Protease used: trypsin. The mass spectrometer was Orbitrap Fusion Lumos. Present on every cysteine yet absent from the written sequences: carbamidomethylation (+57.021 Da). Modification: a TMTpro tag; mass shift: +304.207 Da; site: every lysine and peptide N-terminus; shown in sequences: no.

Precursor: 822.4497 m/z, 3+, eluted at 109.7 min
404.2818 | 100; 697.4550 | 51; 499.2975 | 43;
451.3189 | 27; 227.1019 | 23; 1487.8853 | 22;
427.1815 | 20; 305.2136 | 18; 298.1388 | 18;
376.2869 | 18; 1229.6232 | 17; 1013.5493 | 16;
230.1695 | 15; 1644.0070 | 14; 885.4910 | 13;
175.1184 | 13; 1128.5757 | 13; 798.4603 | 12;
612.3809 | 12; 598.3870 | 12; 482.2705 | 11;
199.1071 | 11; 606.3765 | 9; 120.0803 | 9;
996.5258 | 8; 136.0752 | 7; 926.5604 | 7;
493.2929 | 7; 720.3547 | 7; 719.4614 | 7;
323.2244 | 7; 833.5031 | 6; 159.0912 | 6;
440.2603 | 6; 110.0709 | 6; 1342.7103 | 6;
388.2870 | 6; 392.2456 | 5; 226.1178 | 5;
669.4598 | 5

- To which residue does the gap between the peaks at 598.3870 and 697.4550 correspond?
  Delta = 99.0680; match: valine (V) (residue mass 99.0684).

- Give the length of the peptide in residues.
  The peptide has 20 residues.

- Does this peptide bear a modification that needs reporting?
  Modifications to report: none.

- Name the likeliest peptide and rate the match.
  VPPVPEAELTDQSWLPAGVR (confidence 99%)

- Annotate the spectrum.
  404.2818 -> b1 | 697.4550 -> b4 | 499.2975 -> y5 | 227.1019 -> internal PE | 427.1815 -> internal PEAE | 305.2136 -> intact tag | 298.1388 -> internal PEA | 376.2869 -> a1 | 1229.6232 -> y11 | 1013.5493 -> y9 | 885.4910 -> y8 | 175.1184 -> y1 | 1128.5757 -> y10 | 798.4603 -> y7 | 612.3809 -> y6 | 598.3870 -> b3 | 482.2705 -> y5-NH3 | 199.1071 -> internal PE-CO | 996.5258 -> y9-NH3 | 159.0912 -> immonium W | 1342.7103 -> y12 | 226.1178 -> internal PAG | 669.4598 -> a4

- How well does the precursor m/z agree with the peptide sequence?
  The error is -0.6 ppm, given a calculated m/z of 822.4502.

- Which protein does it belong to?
  Nucleolar protein 6 (Nol6, Q8R5K4), residues 128 to 147.

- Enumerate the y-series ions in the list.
  y1, y5, y6, y7, y8, y9, y10, y11 and y12.

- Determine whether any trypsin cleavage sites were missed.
  No.